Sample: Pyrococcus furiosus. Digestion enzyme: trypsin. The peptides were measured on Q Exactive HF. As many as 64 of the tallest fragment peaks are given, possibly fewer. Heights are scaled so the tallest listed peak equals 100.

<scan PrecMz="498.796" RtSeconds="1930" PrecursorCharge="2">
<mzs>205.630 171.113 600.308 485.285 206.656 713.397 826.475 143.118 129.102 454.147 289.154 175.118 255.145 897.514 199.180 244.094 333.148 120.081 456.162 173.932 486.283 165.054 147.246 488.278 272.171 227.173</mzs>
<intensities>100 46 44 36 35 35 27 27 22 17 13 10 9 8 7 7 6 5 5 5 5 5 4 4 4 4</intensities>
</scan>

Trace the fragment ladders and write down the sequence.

The precursor appears at m/z 498.796 with charge 2+; its neutral mass is 995.577 Da.

The y series goes from the C-terminus, and its starting value is water plus a proton (19.018):
y1 175.118: +156.100 = R
y2 272.171: +97.053 = P
y4 485.285: +213.114 = a gap that may be G + R, or N + V (this step gives no order)
y5 600.308: +115.023 = D
y6 713.397: +113.089 = L/I
y7 826.475: +113.078 = L/I
y8 897.514: +71.039 = A
Whole peptide (MH+) minus the last y ion: 99.07 = V

These singly charged ions give only part of the sequence: VALLD{213.114}PR. L = Leu or Ile.

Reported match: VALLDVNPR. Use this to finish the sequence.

213.114 Da is VN, whose residues add up to 213.111.
Total: 995.576 Da calculated, 995.577 Da from the precursor.

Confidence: 99%
Assigned peaks:
175.118 → y1+
272.171 → y2+
485.285 → y4+
600.308 → y5+
713.397 → y6+
826.475 → y7+
897.514 → y8+
171.113 → b2+
255.145 → y2-NH3+
143.118 → a2+
199.180 → int LL-CO
227.173 → int LL